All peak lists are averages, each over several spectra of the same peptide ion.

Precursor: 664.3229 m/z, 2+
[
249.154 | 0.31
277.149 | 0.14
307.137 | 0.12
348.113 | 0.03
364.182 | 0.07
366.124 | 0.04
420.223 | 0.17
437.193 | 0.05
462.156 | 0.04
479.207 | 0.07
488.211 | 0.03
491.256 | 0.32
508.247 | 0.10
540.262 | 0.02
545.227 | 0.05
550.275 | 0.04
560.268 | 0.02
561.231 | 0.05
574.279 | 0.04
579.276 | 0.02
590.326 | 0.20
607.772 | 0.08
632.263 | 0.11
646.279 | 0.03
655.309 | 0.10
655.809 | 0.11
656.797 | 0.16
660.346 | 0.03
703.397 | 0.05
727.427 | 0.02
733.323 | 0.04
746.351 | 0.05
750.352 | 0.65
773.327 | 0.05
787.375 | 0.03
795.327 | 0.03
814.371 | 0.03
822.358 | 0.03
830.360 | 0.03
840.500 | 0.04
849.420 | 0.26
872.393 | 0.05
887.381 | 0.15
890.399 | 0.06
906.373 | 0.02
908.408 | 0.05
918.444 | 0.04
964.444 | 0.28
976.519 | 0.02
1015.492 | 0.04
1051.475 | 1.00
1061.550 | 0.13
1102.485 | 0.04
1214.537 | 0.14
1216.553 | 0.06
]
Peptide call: LYSDVC[Carbamidomethyl]VALC[Carbamidomethyl]K
Confidence: 99%
Mods: carbamidomethylation on C6 and carbamidomethylation on C10 | Elemental formula: C57H94N14O18S2 | Bonds covered: 9 of 10
Explained peaks: [(249.154, "a2"), (277.149, "b2"), (307.137, "y2"), (348.113, "internal-YSD-H2O"), (364.182, "b3"), (366.124, "internal-YSD"), (420.223, "y3"), (462.156, "internal-SDVC[Carbamidomethyl]"), (479.207, "b4"), (491.256, "y4"), (560.268, "b5-H2O"), (590.326, "y5"), (607.772, "y10++"), (655.309, "prec-H2O++"), (655.809, "prec-H2O++ M+1"), (733.323, "y6-NH3"), (750.352, "y6"), (849.420, "y7"), (890.399, "b8-H2O"), (908.408, "b8"), (964.444, "y8"), (1051.475, "y9"), (1214.537, "y10")]

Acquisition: The sample under study is from Zea mays. Dissociation method: CID.